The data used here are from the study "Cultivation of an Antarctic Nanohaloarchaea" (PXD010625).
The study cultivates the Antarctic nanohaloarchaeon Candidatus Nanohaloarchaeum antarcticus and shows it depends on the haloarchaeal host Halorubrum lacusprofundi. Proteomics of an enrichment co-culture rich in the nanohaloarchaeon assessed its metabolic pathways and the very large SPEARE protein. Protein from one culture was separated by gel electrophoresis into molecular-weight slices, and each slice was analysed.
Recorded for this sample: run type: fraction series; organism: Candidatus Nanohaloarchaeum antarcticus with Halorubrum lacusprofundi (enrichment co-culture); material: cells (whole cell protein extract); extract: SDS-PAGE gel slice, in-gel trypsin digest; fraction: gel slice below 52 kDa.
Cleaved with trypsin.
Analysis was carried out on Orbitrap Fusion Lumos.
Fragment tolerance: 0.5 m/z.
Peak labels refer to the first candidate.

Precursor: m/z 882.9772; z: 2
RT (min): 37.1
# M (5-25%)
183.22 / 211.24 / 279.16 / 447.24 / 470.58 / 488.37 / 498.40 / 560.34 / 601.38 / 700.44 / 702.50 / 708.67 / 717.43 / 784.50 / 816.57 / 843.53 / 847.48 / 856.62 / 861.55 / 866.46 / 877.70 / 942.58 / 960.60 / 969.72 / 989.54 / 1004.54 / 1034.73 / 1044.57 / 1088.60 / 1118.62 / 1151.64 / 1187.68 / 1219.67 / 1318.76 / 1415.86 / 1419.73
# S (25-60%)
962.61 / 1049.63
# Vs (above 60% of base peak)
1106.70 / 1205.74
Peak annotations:
  279.16 b2
  447.24 b4
  488.37 y4
  560.34 b5
  601.38 y5
  702.50 y6
  708.67 y13 2+
  847.48 y7-H2O
  962.61 y8
  1049.63 y9
  1088.60 y10-H2O
  1106.70 y10
  1187.68 y11-H2O
  1205.74 y11
  1318.76 y12
  1415.86 y13
Best hit: YDAPIVGSPYTIELVK (confident)
Mods: none | Elemental formula: C83H129N17O25 | Share of listed intensity explained: 59% | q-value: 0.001 | Precursor neutral mass: 1763.940 Da | Residues the ladder does not order: Y1-D2, P9-Y10, E13-K16